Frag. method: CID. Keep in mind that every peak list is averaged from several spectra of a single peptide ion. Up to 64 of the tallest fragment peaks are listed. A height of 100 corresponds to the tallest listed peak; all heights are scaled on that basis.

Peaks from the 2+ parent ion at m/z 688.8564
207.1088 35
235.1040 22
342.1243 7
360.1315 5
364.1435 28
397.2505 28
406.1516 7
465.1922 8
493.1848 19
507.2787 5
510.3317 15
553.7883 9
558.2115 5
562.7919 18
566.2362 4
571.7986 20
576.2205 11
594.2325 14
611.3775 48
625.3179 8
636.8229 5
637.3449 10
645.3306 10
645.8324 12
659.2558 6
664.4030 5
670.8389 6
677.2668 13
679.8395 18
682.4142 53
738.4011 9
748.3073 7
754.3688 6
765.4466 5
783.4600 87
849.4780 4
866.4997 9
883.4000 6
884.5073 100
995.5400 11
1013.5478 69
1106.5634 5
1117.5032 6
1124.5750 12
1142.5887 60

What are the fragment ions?
397.2505 y3
510.3317 y4
611.3775 y5
682.4142 y6
783.4600 y7
884.5073 y8
1013.5478 y9
507.2787 y9^2
1142.5887 y10
571.7986 y10^2
645.3306 y11^2
235.1040 b2
364.1435 b3
493.1848 b4
594.2325 b5
1117.5032 b10
664.4030 y6-18
765.4466 y7-18
866.4997 y8-18
995.5400 y9-18
1124.5750 y10-18
562.7919 y10-18^2
636.8229 y11-17^2
576.2205 b5-18
677.2668 b6-18
748.3073 b7-18
207.1088 a2
465.1922 a4
566.2362 a5
679.8395 precursor-18^2
342.1243 EET-18 internal
360.1315 EET internal
406.1516 FEE internal
645.8324 y11^2+i

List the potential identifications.
SFEETTATLHLK
Estimated confidence: near certain, 99%
Competing matches: none found

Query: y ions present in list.
y3, y4, y5, y6, y7, y8, y9, y10 and y11.

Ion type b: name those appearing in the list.
b2, b3, b4, b5 and b10.

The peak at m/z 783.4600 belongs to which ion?
mz=783.4600; ion=y7; description=the last 7 residues (TATLHLK), charge 1+

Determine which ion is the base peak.
The peak at m/z 884.5073 is assigned to y8, which represents the last 8 residues (TTATLHLK), charge 1+.